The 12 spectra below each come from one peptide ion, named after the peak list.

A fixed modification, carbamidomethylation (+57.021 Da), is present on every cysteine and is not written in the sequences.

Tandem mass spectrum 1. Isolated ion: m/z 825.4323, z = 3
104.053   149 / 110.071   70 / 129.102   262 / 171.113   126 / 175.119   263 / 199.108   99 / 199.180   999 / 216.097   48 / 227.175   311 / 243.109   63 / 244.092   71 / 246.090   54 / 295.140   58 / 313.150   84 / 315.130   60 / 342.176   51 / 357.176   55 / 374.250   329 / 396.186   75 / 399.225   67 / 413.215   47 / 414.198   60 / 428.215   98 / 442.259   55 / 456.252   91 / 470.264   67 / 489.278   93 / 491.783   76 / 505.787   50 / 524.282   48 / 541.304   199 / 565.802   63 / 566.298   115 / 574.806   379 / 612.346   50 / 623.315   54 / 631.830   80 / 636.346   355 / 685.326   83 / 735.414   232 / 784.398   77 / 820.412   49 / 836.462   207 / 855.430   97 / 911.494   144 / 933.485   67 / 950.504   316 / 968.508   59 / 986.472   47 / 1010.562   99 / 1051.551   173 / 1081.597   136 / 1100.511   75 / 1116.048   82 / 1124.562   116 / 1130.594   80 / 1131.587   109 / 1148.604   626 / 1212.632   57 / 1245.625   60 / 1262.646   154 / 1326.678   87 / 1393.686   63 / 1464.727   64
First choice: LIGDAAKNQVAMNPTNTVFDAKR
Match probability: 0.99
Identified fragments: 175.119 [y1]; 374.250 [y3]; 489.278 [y4]; 636.346 [y5]; 735.414 [y6]; 836.462 [y7]; 950.504 [y8]; 1051.551 [y9]; 1148.604 [y10]; 574.806 [y10²⁺]; 1262.646 [y11]; 631.830 [y11²⁺]; 1393.686 [y12]; 1464.727 [y13]; 1124.562 [y21²⁺]; 227.175 [b2]; 399.225 [b4]; 470.264 [b5]; 911.494 [b9]; 456.252 [b9²⁺]; 1010.562 [b10]; 505.787 [b10²⁺]; 1081.597 [b11]; 1212.632 [b12]; 1326.678 [b13]; 933.485 [y8-NH3]; 1130.594 [y10-H2O]; 1131.587 [y10-NH3]; 565.802 [y10-H2O²⁺]; 566.298 [y10-NH3²⁺]; 1245.625 [y11-NH3]; 623.315 [y11-NH3²⁺]; 1116.048 [y21-NH3²⁺]; 199.180 [a2]; 171.113 [int IG]; 199.108 [int PT]; 216.097 [int TN]; 243.109 [int NQ]; 244.092 [int GDA]; 246.090 [int MN]; 295.140 [int NPT-H2O]; 313.150 [int NPT]; 315.130 [int GDAA]; 342.176 [int NQV]; 357.176 [int IGDA]; 413.215 [int NQVA]; 414.198 [int PTNT]; 104.053 [immonium M]

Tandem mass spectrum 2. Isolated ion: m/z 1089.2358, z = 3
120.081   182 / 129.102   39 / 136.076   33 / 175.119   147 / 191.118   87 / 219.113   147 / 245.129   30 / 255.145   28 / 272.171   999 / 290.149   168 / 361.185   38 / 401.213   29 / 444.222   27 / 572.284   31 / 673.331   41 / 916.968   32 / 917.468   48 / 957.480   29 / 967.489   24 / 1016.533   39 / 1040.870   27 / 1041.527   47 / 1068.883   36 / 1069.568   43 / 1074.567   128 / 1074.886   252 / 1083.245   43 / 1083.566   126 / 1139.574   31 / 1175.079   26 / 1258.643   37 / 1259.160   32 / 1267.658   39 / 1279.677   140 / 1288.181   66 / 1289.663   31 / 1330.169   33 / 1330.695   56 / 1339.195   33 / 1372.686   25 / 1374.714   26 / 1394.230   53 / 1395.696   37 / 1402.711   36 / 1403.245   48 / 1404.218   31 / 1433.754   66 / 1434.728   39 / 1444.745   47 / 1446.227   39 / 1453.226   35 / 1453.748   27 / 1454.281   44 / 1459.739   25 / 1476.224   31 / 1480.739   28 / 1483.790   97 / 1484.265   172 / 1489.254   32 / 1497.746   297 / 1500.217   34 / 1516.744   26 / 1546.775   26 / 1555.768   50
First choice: FAAATGATPIAGRFTPGTFTNQIQAAFREPR
Match probability: 0.90
Identified fragments: 175.119 [y1]; 272.171 [y2]; 401.213 [y3]; 916.968 [y16²⁺]; 967.489 [y17²⁺]; 1288.181 [y23²⁺]; 1402.711 [y26²⁺]; 1016.533 [y29³⁺]; 219.113 [b2]; 290.149 [b3]; 361.185 [b4]; 1433.754 [b15]; 1497.746 [b29²⁺]; 255.145 [y2-NH3]; 957.480 [y8-NH3]; 1279.677 [y23-NH3²⁺]; 1330.169 [y24-NH3²⁺]; 1394.230 [y26-NH3²⁺]; 1444.745 [y27-NH3²⁺]; 444.222 [b5-H2O]; 572.284 [b7-H2O]; 673.331 [b8-H2O]; 1489.254 [b29-NH3²⁺]; 191.118 [a2]; 1083.566 [precursor-NH3³⁺]; 120.081 [immonium F]; 917.468 [y16²⁺ 13C]

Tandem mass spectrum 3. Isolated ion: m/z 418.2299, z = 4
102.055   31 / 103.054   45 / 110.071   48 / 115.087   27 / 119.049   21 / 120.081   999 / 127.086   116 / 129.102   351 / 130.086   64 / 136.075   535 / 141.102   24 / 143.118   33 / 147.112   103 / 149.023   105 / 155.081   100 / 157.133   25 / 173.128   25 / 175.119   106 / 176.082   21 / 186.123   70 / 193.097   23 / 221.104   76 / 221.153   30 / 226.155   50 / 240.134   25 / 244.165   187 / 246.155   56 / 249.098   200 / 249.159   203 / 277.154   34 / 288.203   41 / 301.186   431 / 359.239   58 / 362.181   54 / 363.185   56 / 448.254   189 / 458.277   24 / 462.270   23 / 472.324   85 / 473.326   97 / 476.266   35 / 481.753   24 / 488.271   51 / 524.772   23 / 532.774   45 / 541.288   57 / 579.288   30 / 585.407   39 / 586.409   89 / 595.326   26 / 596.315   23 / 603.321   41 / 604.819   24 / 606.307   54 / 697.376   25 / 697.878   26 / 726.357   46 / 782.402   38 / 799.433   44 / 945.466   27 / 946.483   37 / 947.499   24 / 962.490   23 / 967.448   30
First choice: IYGKLKEENFFGPK
Match probability: 0.99
Identified fragments: 147.112 [y1]; 244.165 [y2]; 301.186 [y3]; 448.254 [y4]; 595.326 [y5]; 967.448 [y8]; 604.819 [y10²⁺]; 697.376 [y12²⁺]; 277.154 [b2]; 462.270 [b4]; 129.102 [y1-H2O]; 130.086 [y1-NH3]; 226.155 [y2-H2O]; 249.159 [a2]; 127.086 [int GP-CO]; 155.081 [int GP]; 186.123 [int GK]; 102.055 [immonium E]; 120.081 [immonium F]; 136.075 [immonium Y]; 697.878 [y12²⁺ 13C]

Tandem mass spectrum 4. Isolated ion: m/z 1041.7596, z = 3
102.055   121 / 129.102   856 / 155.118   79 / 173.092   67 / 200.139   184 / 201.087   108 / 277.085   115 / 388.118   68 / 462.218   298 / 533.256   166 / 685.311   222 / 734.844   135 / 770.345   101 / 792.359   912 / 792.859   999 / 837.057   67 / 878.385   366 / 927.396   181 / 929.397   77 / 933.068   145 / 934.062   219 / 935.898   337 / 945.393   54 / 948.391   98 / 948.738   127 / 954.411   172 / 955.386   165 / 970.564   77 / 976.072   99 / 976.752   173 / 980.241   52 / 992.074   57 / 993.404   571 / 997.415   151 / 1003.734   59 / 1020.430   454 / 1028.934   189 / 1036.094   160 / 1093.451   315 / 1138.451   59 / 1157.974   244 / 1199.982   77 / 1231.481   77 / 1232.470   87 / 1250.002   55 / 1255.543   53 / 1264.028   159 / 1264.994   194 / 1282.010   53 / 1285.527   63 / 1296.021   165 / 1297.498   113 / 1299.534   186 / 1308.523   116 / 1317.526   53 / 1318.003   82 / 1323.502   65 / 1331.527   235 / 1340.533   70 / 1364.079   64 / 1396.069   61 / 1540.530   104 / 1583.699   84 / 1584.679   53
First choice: [-17.0265]-QMERLERENAEVDGDDDAEEM[+15.9949]EAKAED
Match probability: 0.99
Identified fragments: 462.218 [y4]; 533.256 [y5]; 1138.451 [y10]; 1540.530 [y14]; 770.345 [b6]; 685.311 [b11²⁺]; 734.844 [b12²⁺]; 1583.699 [b13]; 792.359 [b13²⁺]; 878.385 [b15²⁺]; 935.898 [b16²⁺]; 993.404 [b17²⁺]; 1028.934 [b18²⁺]; 1093.451 [b19²⁺]; 1157.974 [b20²⁺]; 1231.481 [b21²⁺]; 1296.021 [b22²⁺]; 1331.527 [b23²⁺]; 927.396 [b16-NH3²⁺]; 1020.430 [b18-NH3²⁺]; 1036.094 [precursor-NH3³⁺]; 173.092 [int AE-CO]; 200.139 [int AK]; 201.087 [int AE]; 277.085 [int EM[+15.9949]]; 102.055 [immonium E]; 792.859 [b13²⁺ 13C]

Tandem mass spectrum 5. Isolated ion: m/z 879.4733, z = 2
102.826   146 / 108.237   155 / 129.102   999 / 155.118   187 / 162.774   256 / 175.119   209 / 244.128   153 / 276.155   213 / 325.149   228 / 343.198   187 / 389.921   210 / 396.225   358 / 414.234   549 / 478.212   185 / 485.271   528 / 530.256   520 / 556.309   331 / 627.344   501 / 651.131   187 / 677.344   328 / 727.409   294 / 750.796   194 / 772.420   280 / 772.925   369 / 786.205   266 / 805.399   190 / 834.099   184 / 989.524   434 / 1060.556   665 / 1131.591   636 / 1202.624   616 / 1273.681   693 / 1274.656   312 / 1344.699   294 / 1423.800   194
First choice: VDKAAAAAAALQAKSDEK
Match probability: 0.99
Identified fragments: 276.155 [y2]; 478.212 [y4]; 677.344 [y6]; 805.399 [y7]; 989.524 [y9]; 1060.556 [y10]; 1131.591 [y11]; 1202.624 [y12]; 1273.681 [y13]; 1344.699 [y14]; 772.420 [y16²⁺]; 343.198 [b3]; 414.234 [b4]; 485.271 [b5]; 556.309 [b6]; 627.344 [b7]; 129.102 [y1-H2O]; 396.225 [b4-H2O]; 244.128 [int DK]; 772.925 [y16²⁺ 13C]

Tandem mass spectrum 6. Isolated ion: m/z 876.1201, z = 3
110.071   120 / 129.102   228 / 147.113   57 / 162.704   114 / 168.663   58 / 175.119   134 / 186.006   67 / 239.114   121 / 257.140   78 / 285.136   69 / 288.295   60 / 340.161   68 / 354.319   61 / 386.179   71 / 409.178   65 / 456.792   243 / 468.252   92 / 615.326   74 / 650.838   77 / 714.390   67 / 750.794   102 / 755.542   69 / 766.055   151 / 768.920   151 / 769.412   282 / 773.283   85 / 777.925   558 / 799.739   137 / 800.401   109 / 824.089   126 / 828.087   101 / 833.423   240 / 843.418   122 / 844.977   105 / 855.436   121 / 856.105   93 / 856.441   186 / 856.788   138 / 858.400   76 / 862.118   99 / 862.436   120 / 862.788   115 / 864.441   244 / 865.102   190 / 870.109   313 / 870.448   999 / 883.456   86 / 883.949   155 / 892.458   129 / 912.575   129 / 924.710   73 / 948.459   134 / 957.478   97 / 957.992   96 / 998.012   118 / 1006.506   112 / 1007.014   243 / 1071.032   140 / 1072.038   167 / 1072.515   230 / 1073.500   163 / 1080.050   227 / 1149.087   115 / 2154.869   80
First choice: KTTHFVEGGDAGNREDQINRLIR
Match probability: 0.90
Identified fragments: 175.119 [y1]; 912.575 [y7]; 456.792 [y7²⁺]; 777.925 [y13²⁺]; 892.458 [y16²⁺]; 1006.506 [y18²⁺]; 1080.050 [y19²⁺]; 766.055 [y20³⁺]; 799.739 [y21³⁺]; 833.423 [y22³⁺]; 468.252 [b4]; 615.326 [b5]; 714.390 [b6]; 957.478 [b9]; 1072.515 [b10]; 768.920 [y13-H2O²⁺]; 769.412 [y13-NH3²⁺]; 855.436 [y15-NH3²⁺]; 883.456 [y16-H2O²⁺]; 883.949 [y16-NH3²⁺]; 948.459 [y17-NH3²⁺]; 998.012 [y18-NH3²⁺]; 1071.032 [y19-H2O²⁺]; 870.109 [precursor-H2O³⁺]; 870.448 [precursor-NH3³⁺]; 239.114 [int TH]; 257.140 [int HF-CO]; 285.136 [int HF]; 340.161 [int TTH]; 386.179 [int THF]; 110.071 [immonium H]; 1007.014 [y18²⁺ 13C]

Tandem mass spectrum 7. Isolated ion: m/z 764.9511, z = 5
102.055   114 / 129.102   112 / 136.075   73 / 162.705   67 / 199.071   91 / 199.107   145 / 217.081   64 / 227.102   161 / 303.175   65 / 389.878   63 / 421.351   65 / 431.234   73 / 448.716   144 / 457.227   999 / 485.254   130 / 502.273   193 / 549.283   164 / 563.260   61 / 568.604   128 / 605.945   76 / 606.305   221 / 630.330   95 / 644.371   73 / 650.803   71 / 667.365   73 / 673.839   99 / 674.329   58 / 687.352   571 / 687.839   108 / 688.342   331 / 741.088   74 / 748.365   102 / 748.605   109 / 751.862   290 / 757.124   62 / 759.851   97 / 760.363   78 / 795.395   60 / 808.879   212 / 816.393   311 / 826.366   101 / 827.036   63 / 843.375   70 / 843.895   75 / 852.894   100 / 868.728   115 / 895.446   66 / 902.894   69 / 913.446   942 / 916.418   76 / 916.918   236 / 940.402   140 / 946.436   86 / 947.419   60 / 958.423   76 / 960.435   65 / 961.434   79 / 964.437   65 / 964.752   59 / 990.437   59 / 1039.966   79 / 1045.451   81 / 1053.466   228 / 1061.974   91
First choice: RGPPRNYQQNYQNSESGEKNEGSESAPEGQAQQR
Match probability: 0.99
Identified fragments: 303.175 [y2]; 431.234 [y3]; 502.273 [y4]; 630.330 [y5]; 687.352 [y6]; 816.393 [y7]; 913.446 [y8]; 457.227 [y8²⁺]; 485.254 [b8²⁺]; 549.283 [b9²⁺]; 606.305 [b10²⁺]; 687.839 [b11²⁺]; 751.862 [b12²⁺]; 808.879 [b13²⁺]; 568.604 [b14³⁺]; 916.918 [b15²⁺]; 960.435 [b16²⁺]; 1053.466 [b18²⁺]; 826.366 [b21³⁺]; 1045.451 [b28³⁺]; 895.446 [y8-H2O]; 448.716 [y8-NH3²⁺]; 843.895 [b14-NH3²⁺]; 199.071 [int SE-H2O]; 199.107 [int PE-CO]; 217.081 [int SE]; 227.102 [int PE]; 102.055 [immonium E]; 136.075 [immonium Y]

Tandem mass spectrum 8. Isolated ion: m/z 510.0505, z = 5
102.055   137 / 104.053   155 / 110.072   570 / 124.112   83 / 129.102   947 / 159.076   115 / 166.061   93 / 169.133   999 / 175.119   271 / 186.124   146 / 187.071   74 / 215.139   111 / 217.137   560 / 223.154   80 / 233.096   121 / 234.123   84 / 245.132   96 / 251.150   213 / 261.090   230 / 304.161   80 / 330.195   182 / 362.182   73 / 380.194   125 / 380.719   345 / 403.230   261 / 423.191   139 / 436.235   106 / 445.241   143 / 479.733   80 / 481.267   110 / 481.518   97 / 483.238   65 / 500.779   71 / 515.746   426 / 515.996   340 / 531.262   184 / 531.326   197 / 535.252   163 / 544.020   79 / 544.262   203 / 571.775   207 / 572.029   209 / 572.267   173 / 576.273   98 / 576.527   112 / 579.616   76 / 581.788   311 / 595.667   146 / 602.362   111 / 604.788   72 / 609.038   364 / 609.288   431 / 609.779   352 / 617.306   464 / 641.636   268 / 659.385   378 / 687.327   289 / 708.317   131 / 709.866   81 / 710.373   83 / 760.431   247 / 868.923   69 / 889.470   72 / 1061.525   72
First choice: LMELHGEGSSSGKATGDETGAKVER
Match probability: 0.99
Identified fragments: 175.119 [y1]; 304.161 [y2]; 403.230 [y3]; 531.326 [y4]; 602.362 [y5]; 659.385 [y6]; 330.195 [y6²⁺]; 760.431 [y7]; 380.719 [y7²⁺]; 889.470 [y8]; 445.241 [y8²⁺]; 1061.525 [y10]; 531.262 [y10²⁺]; 581.788 [y11²⁺]; 617.306 [y12²⁺]; 709.866 [y14²⁺]; 868.923 [y18²⁺]; 579.616 [y18³⁺]; 641.636 [y20³⁺]; 687.327 [y21³⁺]; 245.132 [b2]; 436.235 [y8-H2O²⁺]; 217.137 [a2]; 159.076 [int TG]; 186.124 [int GK]; 187.071 [int GE]; 223.154 [int LH-CO]; 233.096 [int ME-CO]; 251.150 [int LH]; 261.090 [int ME]; 362.182 [int ELH-H2O]; 380.194 [int ELH]; 102.055 [immonium E]; 104.053 [immonium M]; 110.072 [immonium H]; 710.373 [y14²⁺ 13C]

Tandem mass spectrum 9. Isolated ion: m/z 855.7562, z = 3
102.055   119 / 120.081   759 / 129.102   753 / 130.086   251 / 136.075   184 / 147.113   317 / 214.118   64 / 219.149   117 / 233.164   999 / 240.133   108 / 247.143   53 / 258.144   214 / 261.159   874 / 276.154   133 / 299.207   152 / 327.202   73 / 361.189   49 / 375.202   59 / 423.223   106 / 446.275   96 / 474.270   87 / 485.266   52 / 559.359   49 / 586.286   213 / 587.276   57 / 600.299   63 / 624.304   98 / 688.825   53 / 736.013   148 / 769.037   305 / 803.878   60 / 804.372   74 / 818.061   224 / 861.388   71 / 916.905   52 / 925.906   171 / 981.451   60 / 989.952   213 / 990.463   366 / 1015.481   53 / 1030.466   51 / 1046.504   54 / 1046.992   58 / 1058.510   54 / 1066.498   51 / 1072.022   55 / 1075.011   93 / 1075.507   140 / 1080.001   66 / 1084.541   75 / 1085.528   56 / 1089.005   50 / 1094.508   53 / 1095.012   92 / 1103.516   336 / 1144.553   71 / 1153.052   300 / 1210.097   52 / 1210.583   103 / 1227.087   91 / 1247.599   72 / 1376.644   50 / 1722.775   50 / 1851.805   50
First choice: IFVGGIKEDTEEYNLRDYFEK
Match probability: 0.99
Identified fragments: 147.113 [y1]; 276.154 [y2]; 423.223 [y3]; 586.286 [y4]; 1084.541 [y8]; 1247.599 [y9]; 624.304 [y9²⁺]; 1376.644 [y10]; 688.825 [y10²⁺]; 803.878 [y12²⁺]; 861.388 [y13²⁺]; 925.906 [y14²⁺]; 989.952 [y15²⁺]; 1046.504 [y16²⁺]; 1075.011 [y17²⁺]; 1103.516 [y18²⁺]; 736.013 [y18³⁺]; 1153.052 [y19²⁺]; 769.037 [y19³⁺]; 818.061 [y20³⁺]; 261.159 [b2]; 474.270 [b5]; 1072.022 [b18²⁺]; 129.102 [y1-H2O]; 130.086 [y1-NH3]; 258.144 [y2-H2O]; 916.905 [y14-H2O²⁺]; 981.451 [y15-NH3²⁺]; 1066.498 [y17-NH3²⁺]; 1094.508 [y18-H2O²⁺]; 1095.012 [y18-NH3²⁺]; 233.164 [a2]; 446.275 [a5]; 214.118 [int VGG]; 219.149 [int FV-CO]; 247.143 [int FV]; 299.207 [int GIK]; 327.202 [int VGGI]; 361.189 [int FVGG]; 102.055 [immonium E]; 120.081 [immonium F]; 136.075 [immonium Y]; 1075.507 [y17²⁺ 13C]

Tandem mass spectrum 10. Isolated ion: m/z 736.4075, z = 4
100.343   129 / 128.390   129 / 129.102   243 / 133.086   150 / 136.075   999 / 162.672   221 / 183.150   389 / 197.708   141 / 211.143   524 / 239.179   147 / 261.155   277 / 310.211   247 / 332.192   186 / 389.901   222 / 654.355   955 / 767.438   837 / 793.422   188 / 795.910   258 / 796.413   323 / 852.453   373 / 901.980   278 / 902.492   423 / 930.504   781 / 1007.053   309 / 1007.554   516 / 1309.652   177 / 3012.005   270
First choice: RVVPSDLYPLVLGFLRDNQLSEVANK
Match probability: 0.90
Identified fragments: 261.155 [y2]; 332.192 [y3]; 795.910 [y14²⁺]; 852.453 [y15²⁺]; 901.980 [y16²⁺]; 1007.053 [y18²⁺]; 654.355 [b6]; 767.438 [b7]; 930.504 [b8]; 129.102 [y1-H2O]; 183.150 [int PL-CO]; 211.143 [int PL]; 310.211 [int PLV]; 136.075 [immonium Y]; 796.413 [y14²⁺ 13C]; 1007.554 [y18²⁺ 13C]

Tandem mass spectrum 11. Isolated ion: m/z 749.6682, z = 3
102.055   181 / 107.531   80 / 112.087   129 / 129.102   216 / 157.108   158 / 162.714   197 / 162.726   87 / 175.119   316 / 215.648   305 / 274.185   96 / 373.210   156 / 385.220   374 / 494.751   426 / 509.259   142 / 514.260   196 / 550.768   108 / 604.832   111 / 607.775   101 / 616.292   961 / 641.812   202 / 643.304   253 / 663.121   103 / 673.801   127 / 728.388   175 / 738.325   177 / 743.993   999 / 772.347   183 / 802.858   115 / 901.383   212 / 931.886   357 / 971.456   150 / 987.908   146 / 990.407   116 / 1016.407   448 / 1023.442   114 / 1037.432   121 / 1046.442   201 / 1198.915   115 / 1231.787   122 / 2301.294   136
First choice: RLDEEEEDNEGGEWERVR
Match probability: 0.99
Identified fragments: 175.119 [y1]; 274.185 [y2]; 215.648 [y3²⁺]; 373.210 [y5²⁺]; 494.751 [y8²⁺]; 616.292 [y10²⁺]; 673.801 [y11²⁺]; 738.325 [y12²⁺]; 802.858 [y13²⁺]; 931.886 [y15²⁺]; 385.220 [b3]; 514.260 [b4]; 643.304 [b5]; 772.347 [b6]; 901.383 [b7]; 1016.407 [b8]; 157.108 [y1-H2O]; 728.388 [y5-NH3]; 971.456 [y8-NH3]; 550.768 [y9-NH3²⁺]; 607.775 [y10-NH3²⁺]; 1037.432 [y17-NH3²⁺]; 743.993 [precursor-NH3³⁺]; 102.055 [immonium E]; 112.087 [immonium R-NH3]

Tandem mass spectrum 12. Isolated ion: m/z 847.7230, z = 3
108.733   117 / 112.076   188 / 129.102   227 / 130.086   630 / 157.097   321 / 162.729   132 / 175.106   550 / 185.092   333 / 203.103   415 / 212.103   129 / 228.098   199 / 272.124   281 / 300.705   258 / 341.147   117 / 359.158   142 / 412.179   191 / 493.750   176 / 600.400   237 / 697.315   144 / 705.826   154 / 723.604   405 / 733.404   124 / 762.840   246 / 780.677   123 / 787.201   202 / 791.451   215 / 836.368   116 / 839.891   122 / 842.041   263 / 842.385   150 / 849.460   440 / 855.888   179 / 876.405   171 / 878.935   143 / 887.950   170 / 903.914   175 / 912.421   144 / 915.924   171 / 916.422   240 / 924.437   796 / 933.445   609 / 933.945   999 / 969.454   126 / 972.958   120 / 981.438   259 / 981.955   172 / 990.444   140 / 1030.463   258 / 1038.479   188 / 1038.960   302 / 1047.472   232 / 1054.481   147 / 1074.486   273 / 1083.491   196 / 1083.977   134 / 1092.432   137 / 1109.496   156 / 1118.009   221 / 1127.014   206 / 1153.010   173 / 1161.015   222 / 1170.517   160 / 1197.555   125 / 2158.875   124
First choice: TTSSANNPNLMYQDECDRRLR
Match probability: 0.90
Identified fragments: 600.400 [y4]; 300.705 [y4²⁺]; 705.826 [y10²⁺]; 933.445 [y14²⁺]; 990.444 [y15²⁺]; 1047.472 [y16²⁺]; 203.103 [b2]; 493.750 [y7-H2O²⁺]; 697.315 [y10-NH3²⁺]; 762.840 [y11-NH3²⁺]; 876.405 [y13-NH3²⁺]; 924.437 [y14-H2O²⁺]; 981.438 [y15-H2O²⁺]; 981.955 [y15-NH3²⁺]; 1038.479 [y16-H2O²⁺]; 1038.960 [y16-NH3²⁺]; 1074.486 [y17-NH3²⁺]; 1118.009 [y18-NH3²⁺]; 1161.015 [y19-H2O²⁺]; 185.092 [b2-H2O]; 272.124 [b3-H2O]; 359.158 [b4-H2O]; 175.106 [a2]; 842.041 [precursor-NH3³⁺]; 212.103 [int NP]; 933.945 [y14²⁺ 13C]

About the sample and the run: Source organism: Homo sapiens. The proteins underwent trypsin digestion. Instrument used: Orbitrap Exploris 240. Fragmentation used: HCD.